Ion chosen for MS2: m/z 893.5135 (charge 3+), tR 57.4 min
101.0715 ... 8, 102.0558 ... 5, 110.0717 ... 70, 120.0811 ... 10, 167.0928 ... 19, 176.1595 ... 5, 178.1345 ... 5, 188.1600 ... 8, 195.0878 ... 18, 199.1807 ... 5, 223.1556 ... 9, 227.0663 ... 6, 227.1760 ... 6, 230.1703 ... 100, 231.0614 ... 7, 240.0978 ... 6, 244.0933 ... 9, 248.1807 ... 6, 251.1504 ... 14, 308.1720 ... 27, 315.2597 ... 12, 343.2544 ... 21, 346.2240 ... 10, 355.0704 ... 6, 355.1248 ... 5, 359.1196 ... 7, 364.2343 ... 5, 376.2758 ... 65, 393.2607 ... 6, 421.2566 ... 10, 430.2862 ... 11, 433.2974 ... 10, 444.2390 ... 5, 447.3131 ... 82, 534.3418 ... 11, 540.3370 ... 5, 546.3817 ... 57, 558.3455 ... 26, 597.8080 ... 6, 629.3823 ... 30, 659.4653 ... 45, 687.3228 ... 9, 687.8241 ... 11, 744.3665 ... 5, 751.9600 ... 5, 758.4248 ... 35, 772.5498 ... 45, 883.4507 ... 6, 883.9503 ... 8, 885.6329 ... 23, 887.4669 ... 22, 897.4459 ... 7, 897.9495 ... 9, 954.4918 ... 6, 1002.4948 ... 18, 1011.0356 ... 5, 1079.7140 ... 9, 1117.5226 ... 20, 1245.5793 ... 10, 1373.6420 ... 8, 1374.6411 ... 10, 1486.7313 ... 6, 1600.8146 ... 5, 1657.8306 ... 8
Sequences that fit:
#1 (+229.16)-ISQAEEDDQQLLGHLLLVAK(+229.16) [99%]
Modified residues: a TMT 6/10/11-plex tag on the N-terminus and a TMT 6/10/11-plex tag on K20 | Formula: C113[13C]8H202N28[15N]2O37 | Protein match: Adenosine 5'-monophosphoramidase HINT2 (Hint2, Q9D0S9) | Organism: Mus musculus | Observed mass: 2677.519 Da
What each peak is: y1 (376.2758); y2 (447.3131); y3 (546.3817); y4 (659.4653); y5 (772.5498); y6 (885.6329); y8 (1079.7140); b1 (343.2544); b2 (430.2862); b3 (558.3455); b4 (629.3823); b5 (758.4248); b6 (887.4669); b7 (1002.4948); b8 (1117.5226); b9 (1245.5793); b10 (1373.6420); b11 (1486.7313); b14 2+ (897.4459); b3-H2O (540.3370); a1 (315.2597); internal-GH-CO (167.0928); internal-GH (195.0878); internal-LL-CO (199.1807); internal-HL-CO (223.1556); internal-LL (227.1760); internal-DD (231.0614); internal-DQ (244.0933); internal-HL (251.1504); internal-LGH (308.1720); internal-DDQ (359.1196); internal-HLL (364.2343); internal-LLGH (421.2566); immonium Q (101.0715); immonium E (102.0558); immonium H (110.0717); cleaved tag (230.1703); b14 2+ iso1 (897.9495); b10 iso1 (1374.6411)

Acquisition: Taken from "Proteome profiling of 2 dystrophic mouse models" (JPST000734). The analysed material came from Mus musculus. Experimental condition: strain: C57BL/6 background; material: tibialis anterior muscle; health: mixed: healthy and Duchenne muscular dystrophy models; multiplexed genotypes: wild type, mdx, mdx52 (3 mice each); fraction: IEF fraction 45. The peptides come from proteins digested with trypsin. Fragmentation by HCD; spectra measured on Q Exactive.